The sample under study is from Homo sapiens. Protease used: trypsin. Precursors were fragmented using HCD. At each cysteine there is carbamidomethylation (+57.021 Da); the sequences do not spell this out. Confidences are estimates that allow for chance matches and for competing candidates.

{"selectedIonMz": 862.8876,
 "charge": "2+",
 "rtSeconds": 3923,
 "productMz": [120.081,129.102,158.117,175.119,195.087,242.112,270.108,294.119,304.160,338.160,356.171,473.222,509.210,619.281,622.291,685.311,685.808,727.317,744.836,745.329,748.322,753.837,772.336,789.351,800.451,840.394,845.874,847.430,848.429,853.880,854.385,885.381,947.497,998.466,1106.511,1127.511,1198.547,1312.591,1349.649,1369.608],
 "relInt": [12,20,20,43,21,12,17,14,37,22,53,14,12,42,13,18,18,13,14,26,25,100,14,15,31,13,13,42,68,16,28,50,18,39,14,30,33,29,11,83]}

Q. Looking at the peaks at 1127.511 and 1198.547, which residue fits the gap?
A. The residue matching the gap of 71.036 is alanine (A), residue mass 71.037.

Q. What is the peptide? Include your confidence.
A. FAHGNAELHEWEER
Assignment confidence: confident
Alternative assignments: n/a

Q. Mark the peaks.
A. 753.837 y12++, 1369.608 y11, 356.171 b3, 885.381 y6, 175.119 y1, 619.281 y4, 998.466 y7, 304.160 y2, 1198.547 y9, 1127.511 y8, 1312.591 y10, 854.385 p-NH3++, 745.329 y12-NH3++, 748.322 y5, 338.160 b3-H2O, 195.087 int(HG), 685.808 y11++ 13C, 685.311 y11++, 853.880 p-H2O++, 789.351 y13++, 744.836 y12-H2O++, 840.394 b8, 727.317 b7, 120.081 immonium F

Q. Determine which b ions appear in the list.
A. b3, b7 and b8.